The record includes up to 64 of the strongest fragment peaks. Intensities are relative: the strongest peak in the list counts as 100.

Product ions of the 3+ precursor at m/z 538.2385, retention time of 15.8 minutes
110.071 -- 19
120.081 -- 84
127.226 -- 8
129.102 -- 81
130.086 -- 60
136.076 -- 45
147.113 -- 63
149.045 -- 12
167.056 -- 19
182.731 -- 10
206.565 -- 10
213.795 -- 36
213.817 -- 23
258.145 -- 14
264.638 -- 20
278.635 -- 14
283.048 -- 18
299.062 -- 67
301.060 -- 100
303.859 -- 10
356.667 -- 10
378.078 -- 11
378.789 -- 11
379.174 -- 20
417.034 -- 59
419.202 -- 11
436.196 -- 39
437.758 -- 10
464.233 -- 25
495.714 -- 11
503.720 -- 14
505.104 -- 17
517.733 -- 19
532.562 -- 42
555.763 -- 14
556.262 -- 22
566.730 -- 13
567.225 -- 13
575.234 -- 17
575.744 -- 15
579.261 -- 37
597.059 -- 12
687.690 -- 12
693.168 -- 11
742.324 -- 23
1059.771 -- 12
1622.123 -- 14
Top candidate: FDRHSNNYDTSEK
Est. probability: 0.99
PTMs: none
Monoisotopic mass: 1611.6914 Da
Explained intensity: 53%
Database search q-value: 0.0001
Organism: Mus musculus
Annotated peaks: 147.113 is y1+; 464.233 is y4+; 579.261 is y5+; 742.324 is y6+; 419.202 is b3+; 556.262 is b4+; 278.635 is b4++; 379.174 is b6++; 436.196 is b7++; 517.733 is b8++; 575.234 is b9++; 129.102 is y1-H2O+; 130.086 is y1-NH3+; 258.145 is y2-H2O+; 566.730 is b9-NH3++; 532.562 is p-NH3+++; 110.071 is imm H; 120.081 is imm F; 136.076 is imm Y

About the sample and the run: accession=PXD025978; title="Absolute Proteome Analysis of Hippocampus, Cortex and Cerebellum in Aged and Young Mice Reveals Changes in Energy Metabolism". Material from Mus musculus was analysed. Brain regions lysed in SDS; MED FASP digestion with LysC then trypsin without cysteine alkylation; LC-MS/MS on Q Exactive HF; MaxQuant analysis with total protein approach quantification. Recorded for this sample: strain: C57BL/10J; extract: SDS lysate, MED FASP LysC and trypsin digest. Protease used: trypsin. Instrument: Q Exactive HF, HCD.